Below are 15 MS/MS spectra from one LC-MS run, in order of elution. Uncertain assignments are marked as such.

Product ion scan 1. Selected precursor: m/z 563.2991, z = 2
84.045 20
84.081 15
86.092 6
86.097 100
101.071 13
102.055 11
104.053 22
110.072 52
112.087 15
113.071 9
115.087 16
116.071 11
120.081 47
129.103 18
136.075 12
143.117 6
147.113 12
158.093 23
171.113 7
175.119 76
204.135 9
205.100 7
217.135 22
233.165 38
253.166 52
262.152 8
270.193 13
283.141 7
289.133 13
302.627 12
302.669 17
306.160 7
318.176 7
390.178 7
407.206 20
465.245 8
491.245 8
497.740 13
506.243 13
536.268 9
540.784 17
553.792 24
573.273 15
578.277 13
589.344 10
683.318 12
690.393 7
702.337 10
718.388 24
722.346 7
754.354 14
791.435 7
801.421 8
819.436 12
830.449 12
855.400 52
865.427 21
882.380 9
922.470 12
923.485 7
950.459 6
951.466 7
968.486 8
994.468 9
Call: LRTAFETMR selected as M+1 (99%)
Modifications: none
Matched intensity: 56%
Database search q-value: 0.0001
Measured neutral mass: 1124.584 Da (M+1 peak)
Fragment matches: 86.097 imm L/I; 175.119 y1; 253.166 b2-NH3; 855.400 y7; 120.081 imm F; 718.388 b6; 553.792 prec-H2O++; 158.093 y1-NH3; 104.053 imm M; 407.206 y3; 84.045 imm E-H2O; 112.087 imm R-NH3; 754.354 y6; 497.740 y8-NH3++; 270.193 b2; 289.133 y2-NH3; 819.436 b7; 683.318 y5; 102.055 imm E; 589.344 b5; 994.468 y8-NH3; 801.421 b7-H2O; 390.178 y3-NH3; 791.435 a7; 690.393 a6; 306.160 y2

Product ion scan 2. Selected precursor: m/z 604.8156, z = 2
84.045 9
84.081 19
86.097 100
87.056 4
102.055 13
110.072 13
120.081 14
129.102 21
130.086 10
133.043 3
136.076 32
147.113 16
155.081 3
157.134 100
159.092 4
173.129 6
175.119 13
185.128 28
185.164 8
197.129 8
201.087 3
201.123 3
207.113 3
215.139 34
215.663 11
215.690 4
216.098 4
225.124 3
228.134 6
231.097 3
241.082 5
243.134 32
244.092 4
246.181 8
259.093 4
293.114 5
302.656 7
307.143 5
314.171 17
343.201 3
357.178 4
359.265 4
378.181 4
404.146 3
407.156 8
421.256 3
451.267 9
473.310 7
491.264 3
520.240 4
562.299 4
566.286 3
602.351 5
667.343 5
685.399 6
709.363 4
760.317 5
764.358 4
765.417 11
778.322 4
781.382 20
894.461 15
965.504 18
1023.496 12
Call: LEAINTDLYR selected as M+1 (90%)
Modifications: none
Matched intensity: 63%
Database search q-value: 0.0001
Measured neutral mass: 1207.617 Da (M+1 peak)
Fragment matches: 86.097 imm L/I; 157.134 internal-AI-CO; 215.139 a2; 243.134 b2; 136.076 imm Y; 185.128 internal-AI; 781.382 y6; 965.504 y8; 314.171 b3; 894.461 y7; 175.119 y1; 102.055 imm E; 84.045 imm E-H2O; 451.267 y3; 228.134 internal-IN; 667.343 y5; 216.098 internal-NT; 764.358 y6-NH3; 87.056 imm N; 201.087 internal-EA; 225.124 b2-H2O; 566.286 y4

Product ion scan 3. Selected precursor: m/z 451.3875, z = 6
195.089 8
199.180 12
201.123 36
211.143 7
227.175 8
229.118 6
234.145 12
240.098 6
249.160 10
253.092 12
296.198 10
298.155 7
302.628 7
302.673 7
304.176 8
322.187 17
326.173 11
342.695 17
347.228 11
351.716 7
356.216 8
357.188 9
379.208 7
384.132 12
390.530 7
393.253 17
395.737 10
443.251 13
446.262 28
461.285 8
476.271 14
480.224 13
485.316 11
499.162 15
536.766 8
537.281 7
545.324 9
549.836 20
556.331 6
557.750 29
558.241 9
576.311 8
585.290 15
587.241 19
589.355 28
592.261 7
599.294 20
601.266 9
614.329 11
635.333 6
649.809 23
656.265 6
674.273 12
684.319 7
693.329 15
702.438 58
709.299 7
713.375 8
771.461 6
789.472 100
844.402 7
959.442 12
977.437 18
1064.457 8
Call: AIHGYGLGEREDSFPIDMHDWKK selected as M+2 (99%)
Modifications: none
Matched intensity: 27%
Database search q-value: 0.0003
Measured neutral mass: 2702.281 Da (M+2 peak)
Fragment matches: 649.809 b12++; 599.294 b6; 322.187 b3; 585.290 y9++; 499.162 internal-DMHD; 693.329 b13++; 480.224 y7++; 959.442 y7; 384.132 internal-DMH; 326.173 internal-PID; 357.188 y5++; 461.285 y3; 576.311 y4; 713.375 y5; 304.176 b3-H2O; 536.766 y8++; 379.208 b4; 844.402 y6; 684.319 b13-H2O++; 390.530 y9+++; 709.299 internal-PIDMHD

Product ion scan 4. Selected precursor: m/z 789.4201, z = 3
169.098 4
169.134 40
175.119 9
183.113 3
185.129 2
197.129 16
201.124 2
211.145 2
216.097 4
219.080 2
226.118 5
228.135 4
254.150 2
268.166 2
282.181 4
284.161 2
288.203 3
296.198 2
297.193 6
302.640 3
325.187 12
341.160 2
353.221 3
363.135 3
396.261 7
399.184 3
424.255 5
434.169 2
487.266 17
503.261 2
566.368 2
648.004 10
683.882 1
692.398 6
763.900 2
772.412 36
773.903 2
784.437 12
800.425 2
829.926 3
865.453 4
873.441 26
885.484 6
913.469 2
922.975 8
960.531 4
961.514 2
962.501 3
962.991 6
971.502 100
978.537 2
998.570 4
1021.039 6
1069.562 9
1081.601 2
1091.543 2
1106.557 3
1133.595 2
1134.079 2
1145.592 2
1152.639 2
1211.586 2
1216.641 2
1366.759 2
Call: VGAPVPVSDC(cam)PGIRPVQNFSIR selected as M+1 (99%)
Modifications: carbamidomethylation on C10
Matched intensity: 76%
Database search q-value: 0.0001
Measured neutral mass: 2365.238 Da (M+1 peak)
Fragment matches: 971.502 y17++; 169.134 internal-PV-CO; 772.412 y13++; 873.441 y15++; 197.129 internal-PV; 325.187 b4; 175.119 y1; 1069.562 y19++; 922.975 y16++; 396.261 a5; 962.991 y17-NH3++; 692.398 y12++; 297.193 a4; 1021.039 y18++; 424.255 b5; 226.118 internal-GAP; 960.531 y8; 228.135 b3; 169.098 internal-AP; 865.453 b17++; 962.501 y17-H2O++; 829.926 y14++; 183.113 internal-SI-H2O; 288.203 y2; 1133.595 y21++; 296.198 internal-VPV; 1366.759 y12-NH3; 201.124 internal-SI; 284.161 internal-PVS; 913.469 b18-H2O++; 763.900 y13-NH3++; 268.166 internal-APV; 683.882 y12-NH3++

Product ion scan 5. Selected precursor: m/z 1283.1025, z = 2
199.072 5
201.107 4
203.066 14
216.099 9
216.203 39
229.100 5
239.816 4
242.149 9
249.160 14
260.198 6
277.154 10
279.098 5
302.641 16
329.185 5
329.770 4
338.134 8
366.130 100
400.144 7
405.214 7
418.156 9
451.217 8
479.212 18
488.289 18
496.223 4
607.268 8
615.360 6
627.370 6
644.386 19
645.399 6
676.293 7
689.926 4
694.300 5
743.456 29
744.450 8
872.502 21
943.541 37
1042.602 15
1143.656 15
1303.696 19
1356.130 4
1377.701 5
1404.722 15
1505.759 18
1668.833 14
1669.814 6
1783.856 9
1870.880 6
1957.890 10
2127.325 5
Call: SDYLQSSDYTTC(cam)TVAEVRPMLK selected as M+1 (99%)
Modifications: carbamidomethylation on C12
Matched intensity: 79%
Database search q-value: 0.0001
Measured neutral mass: 2564.190 Da (M+1 peak)
Fragment matches: 366.130 b3; 943.541 y8; 743.456 y6; 872.502 y7; 1303.696 y11; 644.386 y5; 479.212 b4; 1505.759 y13; 488.289 y4; 1404.722 y12; 1042.602 y9; 1143.656 y10; 1668.833 y14; 203.066 b2; 249.160 internal-YL-CO; 1957.890 y17; 277.154 internal-YL; 216.099 internal-QS; 418.156 internal-QSSD; 242.149 internal-LQ; 1783.856 y15; 451.217 a4; 607.268 b5; 338.134 a3; 405.214 internal-YLQ; 676.293 b6-H2O; 260.198 y2; 1870.880 y16; 627.370 y5-NH3; 694.300 b6; 229.100 internal-PM; 279.098 internal-DY; 201.107 internal-PM-CO

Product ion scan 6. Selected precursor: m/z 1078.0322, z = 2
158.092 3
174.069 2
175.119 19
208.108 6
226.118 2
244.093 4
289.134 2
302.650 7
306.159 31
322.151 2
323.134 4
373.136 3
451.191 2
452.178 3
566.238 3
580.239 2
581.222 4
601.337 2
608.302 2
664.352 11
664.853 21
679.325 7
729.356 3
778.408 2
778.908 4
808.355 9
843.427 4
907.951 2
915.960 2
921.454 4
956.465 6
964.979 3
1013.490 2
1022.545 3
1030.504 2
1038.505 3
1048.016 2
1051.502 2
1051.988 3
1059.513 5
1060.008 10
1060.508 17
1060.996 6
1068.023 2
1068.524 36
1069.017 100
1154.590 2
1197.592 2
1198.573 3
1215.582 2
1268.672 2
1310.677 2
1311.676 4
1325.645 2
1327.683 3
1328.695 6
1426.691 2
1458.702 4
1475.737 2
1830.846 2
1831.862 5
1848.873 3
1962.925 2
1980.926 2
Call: QPNEELDLHRIEIMEMR selected as M+2 (99%)
Modifications: none
Matched intensity: 72%
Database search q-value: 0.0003
Measured neutral mass: 2154.050 Da (M+2 peak)
Fragment matches: 1069.017 prec-NH3++ isotope; 1068.524 prec-NH3++; 306.159 y2; 664.853 y10++ isotope; 175.119 y1; 664.352 y10++; 679.325 y5; 1328.695 y10 isotope; 208.108 b2-H2O; 1831.862 b15-NH3 isotope; 244.093 internal-NE; 323.134 b3-NH3; 921.454 y7; 581.222 b5-NH3; 778.908 y12++ isotope; 1311.676 y10-NH3 isotope; 1327.683 y10; 566.238 y4; 158.092 y1-NH3; 452.178 b4-NH3; 373.136 internal-NEE; 729.356 b12-NH3++; 1830.846 b15-NH3; 226.118 b2; 1215.582 b10-NH3; 289.134 y2-NH3; 1310.677 y10-NH3; 778.408 y12++; 451.191 b4-H2O; 1068.023 prec-H2O++; 1197.592 y9-NH3; 580.239 b5-H2O; 322.151 b3-H2O

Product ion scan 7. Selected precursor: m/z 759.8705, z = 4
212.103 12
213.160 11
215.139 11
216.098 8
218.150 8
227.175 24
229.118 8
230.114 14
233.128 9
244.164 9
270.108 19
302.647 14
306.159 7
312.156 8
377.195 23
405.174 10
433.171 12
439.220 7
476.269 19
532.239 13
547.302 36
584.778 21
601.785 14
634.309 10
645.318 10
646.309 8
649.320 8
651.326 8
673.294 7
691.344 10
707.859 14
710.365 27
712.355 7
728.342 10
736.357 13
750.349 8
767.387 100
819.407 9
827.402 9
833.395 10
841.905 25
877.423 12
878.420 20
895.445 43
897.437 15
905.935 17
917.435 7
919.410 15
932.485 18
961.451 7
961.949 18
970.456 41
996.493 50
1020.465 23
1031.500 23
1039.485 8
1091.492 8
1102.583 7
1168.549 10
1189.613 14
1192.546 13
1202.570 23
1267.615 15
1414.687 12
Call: QDDNRVVGFHVFGPNAGEVTQGYAVAMR selected as M+2 (99%)
Modifications: none
Matched intensity: 59%
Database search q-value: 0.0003
Measured neutral mass: 3035.453 Da (M+2 peak)
Fragment matches: 767.387 y7; 996.493 y9; 895.445 y8; 970.456 b18++; 547.302 y5; 710.365 y6; 841.905 b15++; 1031.500 b9; 377.195 y3; 584.778 b10++; 878.420 y8-NH3; 476.269 y4; 961.949 b18-NH3++; 905.935 b17++; 1267.615 b11; 230.114 internal-TQ; 736.357 b13++; 877.423 b16++; 1414.687 b12; 212.103 internal-PN; 833.395 b15-NH3++; 634.309 b11++; 1168.549 b10; 827.402 b7; 216.098 a2; 229.118 internal-EV; 306.159 y2; 961.451 b18-H2O++

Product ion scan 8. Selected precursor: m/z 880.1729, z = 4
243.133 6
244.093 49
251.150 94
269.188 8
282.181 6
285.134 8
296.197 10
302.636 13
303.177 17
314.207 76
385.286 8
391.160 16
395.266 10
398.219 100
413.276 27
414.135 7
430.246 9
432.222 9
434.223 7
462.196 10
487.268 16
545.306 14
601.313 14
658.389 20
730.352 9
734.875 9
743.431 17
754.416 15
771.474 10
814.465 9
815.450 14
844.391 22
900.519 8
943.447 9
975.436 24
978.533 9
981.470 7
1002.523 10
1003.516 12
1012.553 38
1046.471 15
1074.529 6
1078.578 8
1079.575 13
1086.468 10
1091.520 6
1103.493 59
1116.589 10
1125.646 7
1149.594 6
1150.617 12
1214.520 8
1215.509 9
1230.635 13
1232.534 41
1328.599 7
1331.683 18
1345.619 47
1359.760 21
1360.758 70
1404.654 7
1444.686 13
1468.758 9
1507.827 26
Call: DQFALLHQDGDKC(cam)SVFWHTNSEEILIEQR selected as M+2 (98%)
Modifications: carbamidomethylation on C13
Matched intensity: 19%
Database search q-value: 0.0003
Measured neutral mass: 3516.662 Da (M+2 peak)
Fragment matches: 244.093 b2; 658.389 y5; 1331.683 y11; 303.177 y2; 391.160 b3; 545.306 y4; 1230.635 y10; 771.474 y6; 462.196 b4; 1116.589 y9; 943.447 y23+++; 432.222 y3; 734.875 y12++; 1468.758 y12; 900.519 y7; 1074.529 y17++; 1091.520 y27+++

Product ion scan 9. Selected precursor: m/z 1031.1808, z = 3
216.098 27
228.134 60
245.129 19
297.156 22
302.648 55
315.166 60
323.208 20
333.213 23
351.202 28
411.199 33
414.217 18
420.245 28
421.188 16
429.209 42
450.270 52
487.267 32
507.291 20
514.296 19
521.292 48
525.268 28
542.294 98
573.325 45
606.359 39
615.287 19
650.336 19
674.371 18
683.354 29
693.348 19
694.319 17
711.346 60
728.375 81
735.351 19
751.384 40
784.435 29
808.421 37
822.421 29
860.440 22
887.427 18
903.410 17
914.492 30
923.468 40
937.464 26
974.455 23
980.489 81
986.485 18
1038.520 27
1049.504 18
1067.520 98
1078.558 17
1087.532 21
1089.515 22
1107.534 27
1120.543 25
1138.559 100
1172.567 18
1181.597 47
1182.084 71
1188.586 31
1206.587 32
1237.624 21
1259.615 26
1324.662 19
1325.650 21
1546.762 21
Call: NISNIWPPGVVGVSDETSVASGTATETSSVK selected as M+2 (99%)
Modifications: none
Matched intensity: 57%
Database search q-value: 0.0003
Measured neutral mass: 3090.521 Da (M+2 peak)
Fragment matches: 1138.559 y12; 1067.520 y11; 542.294 b5; 728.375 b6; 980.489 y10; 711.346 b6-NH3; 228.134 b2; 315.166 b3; 450.270 internal-PPGVV; 521.292 y5; 429.209 b4; 751.384 y7; 923.468 y9; 411.199 b4-H2O; 822.421 y8; 351.202 internal-PPGV; 420.245 y4; 525.268 b5-NH3; 216.098 internal-ASG; 1120.543 y12-H2O; 333.213 y3; 297.156 b3-H2O; 1237.624 y13; 507.291 internal-PPGVVG; 650.336 y6; 514.296 a5; 1324.662 y14; 414.217 internal-NIW; 1049.504 y11-H2O; 1078.558 b10

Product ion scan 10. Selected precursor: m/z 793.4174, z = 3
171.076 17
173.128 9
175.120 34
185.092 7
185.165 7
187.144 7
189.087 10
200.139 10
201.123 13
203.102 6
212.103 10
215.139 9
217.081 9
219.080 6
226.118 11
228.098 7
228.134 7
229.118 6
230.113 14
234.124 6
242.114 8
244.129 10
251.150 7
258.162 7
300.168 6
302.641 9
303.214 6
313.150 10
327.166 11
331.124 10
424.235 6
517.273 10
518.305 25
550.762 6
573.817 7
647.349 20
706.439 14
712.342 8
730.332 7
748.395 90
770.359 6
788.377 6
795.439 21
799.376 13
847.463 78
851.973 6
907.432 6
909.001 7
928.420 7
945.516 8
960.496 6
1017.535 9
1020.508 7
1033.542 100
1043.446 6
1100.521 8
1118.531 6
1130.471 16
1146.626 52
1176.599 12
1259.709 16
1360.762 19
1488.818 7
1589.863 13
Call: VGSTSENITQTLLWVTESQKR selected as M+1 (99%)
Modifications: none
Matched intensity: 76%
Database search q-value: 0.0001
Measured neutral mass: 2377.230 Da (M+1 peak)
Fragment matches: 1033.542 y8; 748.395 y6; 847.463 y7; 1146.626 y9; 175.120 y1; 518.305 y4; 795.439 y13++; 647.349 y5; 1360.762 y11; 171.076 internal-ST-H2O; 1259.709 y10; 230.113 internal-TQ; 1589.863 y13; 201.123 internal-VT; 226.118 b3-H2O; 327.166 b4-H2O; 189.087 internal-ST; 244.129 b3; 517.273 y8++; 200.139 internal-NI-CO; 212.103 internal-TQ-H2O; 331.124 internal-SEN; 173.128 internal-VT-CO; 215.139 internal-IT; 217.081 internal-SE; 1100.521 b11-H2O; 909.001 y15++; 573.817 y9++; 187.144 internal-IT-CO; 228.134 internal-NI; 1488.818 y12; 851.973 y14++; 303.214 y2; 300.168 internal-LW; 1118.531 b11; 424.235 y7++; 788.377 b8

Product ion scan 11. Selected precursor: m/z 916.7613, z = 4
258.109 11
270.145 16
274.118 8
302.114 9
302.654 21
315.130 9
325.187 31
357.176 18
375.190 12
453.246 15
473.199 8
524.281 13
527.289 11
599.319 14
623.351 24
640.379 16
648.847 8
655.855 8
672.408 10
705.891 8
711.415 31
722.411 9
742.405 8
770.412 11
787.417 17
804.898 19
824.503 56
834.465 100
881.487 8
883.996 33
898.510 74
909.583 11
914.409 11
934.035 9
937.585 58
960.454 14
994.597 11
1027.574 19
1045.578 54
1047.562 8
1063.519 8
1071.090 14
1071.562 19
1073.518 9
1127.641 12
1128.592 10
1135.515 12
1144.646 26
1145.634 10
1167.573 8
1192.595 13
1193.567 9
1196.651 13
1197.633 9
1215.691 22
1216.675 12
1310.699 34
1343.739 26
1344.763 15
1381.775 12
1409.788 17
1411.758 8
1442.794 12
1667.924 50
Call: LRQEIALIGSDGGVLSSTVVPQVQAVFPEGALQKR selected as M+1 (99%)
Modifications: none
Matched intensity: 70%
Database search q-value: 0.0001
Measured neutral mass: 3663.016 Da (M+1 peak)
Fragment matches: 834.465 y15++; 898.510 y8; 937.585 b8; 824.503 b7; 1045.578 y9; 1667.924 y15; 1310.699 b13; 883.996 y16++; 325.187 internal-VPQ; 711.415 b6; 1144.646 y10; 1343.739 y12; 623.351 b5-NH3; 1215.691 y11; 1027.574 y19++; 1409.788 b14; 640.379 b5; 453.246 internal-PQVQ; 1071.090 y20++; 524.281 internal-PQVQA; 1196.651 b11; 375.190 internal-SSTV; 1381.775 a14; 1127.641 y21++; 1442.794 y13; 527.289 b4; 909.583 a8; 258.109 internal-QE; 994.597 b9; 672.408 y6; 655.855 b13++; 1411.758 y28-NH3++; 881.487 y8-NH3

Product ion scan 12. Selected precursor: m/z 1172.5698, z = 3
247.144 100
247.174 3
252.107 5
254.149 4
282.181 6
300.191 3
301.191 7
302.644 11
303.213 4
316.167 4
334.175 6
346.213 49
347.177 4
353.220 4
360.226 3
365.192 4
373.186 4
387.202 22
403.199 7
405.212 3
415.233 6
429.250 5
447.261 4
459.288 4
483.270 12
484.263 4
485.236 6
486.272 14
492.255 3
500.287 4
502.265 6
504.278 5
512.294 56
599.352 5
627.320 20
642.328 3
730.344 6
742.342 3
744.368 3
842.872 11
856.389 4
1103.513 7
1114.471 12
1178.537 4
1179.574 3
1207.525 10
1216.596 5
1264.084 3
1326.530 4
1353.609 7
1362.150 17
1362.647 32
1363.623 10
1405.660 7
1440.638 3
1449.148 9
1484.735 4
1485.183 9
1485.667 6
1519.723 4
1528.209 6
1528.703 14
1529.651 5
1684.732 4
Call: VFVISASSPVLPFQIEDAMRPDEENDDHLSR selected as M+2 (99%)
Modifications: none
Matched intensity: 68%
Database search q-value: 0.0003
Measured neutral mass: 3514.688 Da (M+2 peak)
Fragment matches: 247.144 b2; 512.294 y4; 346.213 b3; 1362.647 y23++ isotope; 627.320 y5; 1362.150 y23++; 1528.703 y27++ isotope; 486.272 internal-LPFQ; 1114.471 y9; 842.872 y14++; 1207.525 y20++; 1449.148 y25++; 1353.609 y23-NH3++; 1405.660 y24++; 730.344 internal-PFQIED; 282.181 internal-VIS-H2O; 1528.209 y27++; 599.352 b6-H2O; 373.186 internal-PFQ; 1684.732 y14; 447.261 internal-FVIS; 856.389 y7; 459.288 b4; 1326.530 y11; 300.191 internal-VIS; 742.342 y6; 360.226 internal-FVI; 1440.638 y25-NH3++; 1264.084 y21++

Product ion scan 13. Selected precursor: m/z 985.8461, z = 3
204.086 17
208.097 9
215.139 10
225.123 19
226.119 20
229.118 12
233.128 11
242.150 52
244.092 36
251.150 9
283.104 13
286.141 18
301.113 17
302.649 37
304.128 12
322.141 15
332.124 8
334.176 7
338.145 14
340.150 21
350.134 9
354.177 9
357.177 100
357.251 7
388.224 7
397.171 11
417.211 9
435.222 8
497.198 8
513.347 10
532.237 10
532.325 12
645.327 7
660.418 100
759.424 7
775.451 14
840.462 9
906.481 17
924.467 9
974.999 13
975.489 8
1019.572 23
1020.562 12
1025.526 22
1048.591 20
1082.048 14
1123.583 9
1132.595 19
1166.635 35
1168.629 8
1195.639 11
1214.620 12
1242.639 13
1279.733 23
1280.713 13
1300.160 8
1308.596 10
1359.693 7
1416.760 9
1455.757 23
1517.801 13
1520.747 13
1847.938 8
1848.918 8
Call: LQDLGYTITTGGTDTHLFLMDFRPLK selected as M+2 (99%)
Modifications: none
Matched intensity: 64%
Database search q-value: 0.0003
Measured neutral mass: 2954.516 Da (M+2 peak)
Fragment matches: 357.177 b3; 660.418 y5; 242.150 b2; 244.092 internal-QD; 1166.635 y9; 1019.572 y8; 1279.733 y10; 1025.526 y18++; 340.150 b3-NH3; 225.123 b2-NH3; 1132.595 y20++; 286.141 internal-DLG; 906.481 y7; 322.141 internal-GYT; 775.451 y6; 1082.048 y19++; 1242.639 y22++; 974.999 y17++; 1517.801 y12; 229.118 internal-DL; 304.128 internal-GYT-H2O; 215.139 internal-TI; 513.347 y4; 251.150 internal-HL; 1416.760 y11; 1123.583 y20-H2O++; 924.467 y16++; 435.222 internal-LGYT; 1847.938 y16; 357.251 y3; 388.224 y6++; 334.176 internal-LGY; 759.424 y12++

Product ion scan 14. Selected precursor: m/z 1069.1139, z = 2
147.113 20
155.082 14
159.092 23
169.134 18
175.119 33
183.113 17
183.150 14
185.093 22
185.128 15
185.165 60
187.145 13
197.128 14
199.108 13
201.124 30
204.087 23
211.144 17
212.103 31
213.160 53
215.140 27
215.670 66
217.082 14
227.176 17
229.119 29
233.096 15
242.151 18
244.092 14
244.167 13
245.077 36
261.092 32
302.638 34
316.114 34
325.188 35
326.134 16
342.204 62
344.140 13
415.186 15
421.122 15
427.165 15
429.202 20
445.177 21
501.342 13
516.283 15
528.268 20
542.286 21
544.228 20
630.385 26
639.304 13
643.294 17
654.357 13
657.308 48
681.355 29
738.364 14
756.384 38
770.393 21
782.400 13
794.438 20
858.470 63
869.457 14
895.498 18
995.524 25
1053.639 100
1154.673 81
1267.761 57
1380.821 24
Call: IVEVDEALLTPNIVEQLLK selected as M+1 (99%)
Modifications: none
Matched intensity: 41%
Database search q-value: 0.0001
Measured neutral mass: 2136.213 Da (M+1 peak)
Fragment matches: 1053.639 y9; 1154.673 y10; 342.204 b3; 185.165 a2; 1267.761 y11; 213.160 b2; 756.384 b7; 325.188 internal-PNI; 316.114 internal-DEA; 681.355 internal-PNIVEQ; 630.385 y5; 1380.821 y12; 147.113 y1; 429.202 internal-DEAL; 415.186 internal-VDEA; 869.457 b8; 738.364 b7-H2O; 501.342 y4

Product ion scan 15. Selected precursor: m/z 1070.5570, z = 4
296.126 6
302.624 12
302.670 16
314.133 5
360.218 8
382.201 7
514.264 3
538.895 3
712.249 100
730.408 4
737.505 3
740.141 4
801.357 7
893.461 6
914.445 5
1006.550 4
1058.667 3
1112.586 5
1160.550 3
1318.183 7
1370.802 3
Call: LDGTDEAVLLDSTSILPDTVLLMDSFFHILIYVGENIAK selected as M+1 (60%) or other (40%)
Measured neutral mass: 4278.199 Da (M+1 peak)
Fragment matches: 801.357 b8; 1318.183 y23++; 893.461 y8; 914.445 b9; 1006.550 y9; 730.408 y7

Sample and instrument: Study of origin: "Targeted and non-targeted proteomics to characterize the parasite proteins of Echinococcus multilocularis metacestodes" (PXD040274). The sample is from Echinococcus multilocularis. Digest: trypsin. Precursor fragmentation: HCD.